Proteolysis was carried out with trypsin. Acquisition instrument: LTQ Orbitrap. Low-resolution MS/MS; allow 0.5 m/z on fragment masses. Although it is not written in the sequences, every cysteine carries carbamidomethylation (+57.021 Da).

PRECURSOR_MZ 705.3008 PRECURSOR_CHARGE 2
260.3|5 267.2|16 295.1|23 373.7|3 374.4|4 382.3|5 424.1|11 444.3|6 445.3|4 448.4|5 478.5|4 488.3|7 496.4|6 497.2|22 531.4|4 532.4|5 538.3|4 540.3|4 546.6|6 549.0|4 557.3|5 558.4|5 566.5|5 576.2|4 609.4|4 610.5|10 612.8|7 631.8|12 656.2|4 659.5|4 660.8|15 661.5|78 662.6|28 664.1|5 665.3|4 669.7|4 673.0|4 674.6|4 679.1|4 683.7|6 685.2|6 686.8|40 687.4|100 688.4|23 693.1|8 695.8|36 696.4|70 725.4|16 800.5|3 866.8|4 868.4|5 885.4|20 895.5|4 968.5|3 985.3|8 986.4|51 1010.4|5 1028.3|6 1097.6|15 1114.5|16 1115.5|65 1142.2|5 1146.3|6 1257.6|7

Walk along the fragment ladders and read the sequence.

Precursor neutral mass is 1408.587 Da (m/z 705.3008, charge state 2+).

y ions, from the C-terminus, starting at water plus a proton (19.018):
y ion 382.3: +363.3 = an unread stretch
y ion 497.2: +114.9 = D
y ion 610.5: +113.3 = L/I
y ion 725.4: +114.9 = D
y ion 885.4: +160.0 = C(+57.02)
y ion 986.4: +101.0 = T
y ion 1115.5: +129.1 = E
What is left from the last y ion to MH+: 294.1 = a gap that fits F + F, or F + M(+15.99), or M + Y, or M(+15.99) + M(+15.99) (order open)

b series (read from the N-terminus; start 1.007, a proton):
b2 295.1: +294.1 = a gap that fits F + F, or F + M(+15.99), or M + Y, or M(+15.99) + M(+15.99) (order open)
b3 424.1: +129.0 = E
b5 685.2: +261.1 = a gap that fits C(+57.02) + T, or F + N, or M(+15.99) + N (order open)
b ion 1028.3: +343.1 = an unread stretch
b ion 1257.6: +229.3 = a gap that fits D + N, or K/Q + T (order open)
Whole peptide (MH+, less water) minus the last b ion: 134.0 = an unread stretch

Combined: <gap 294.1>ETCDLD<gap 229.3><gap 134.0>. These steps give only the mass of each gap. L is written for L/I.

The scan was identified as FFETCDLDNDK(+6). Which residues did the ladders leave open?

294.1 = FF (calculated 294.137)
229.3 = ND (calculated 229.070)
134.0 = K(+6) (calculated 134.115)
The whole peptide comes to 1408.591 Da, against 1408.587 measured.

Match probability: 99%
Peak annotations: 696.4 is prec-H2O^2 | 1115.5 is y9 | 986.4 is y8 | 295.1 is b2 | 497.2 is y4 | 885.4 is y7 | 267.2 is a2 | 725.4 is y6 | 1114.5 is a9 | 1097.6 is y9-H2O | 631.8 is y10^2 | 424.1 is b3 | 610.5 is y5 | 1257.6 is b10 | 685.2 is b5 | 1028.3 is b8 | 382.3 is y3 | 868.4 is y7-NH3 | 1010.4 is b8-H2O | 895.5 is b7-H2O | 968.5 is y8-H2O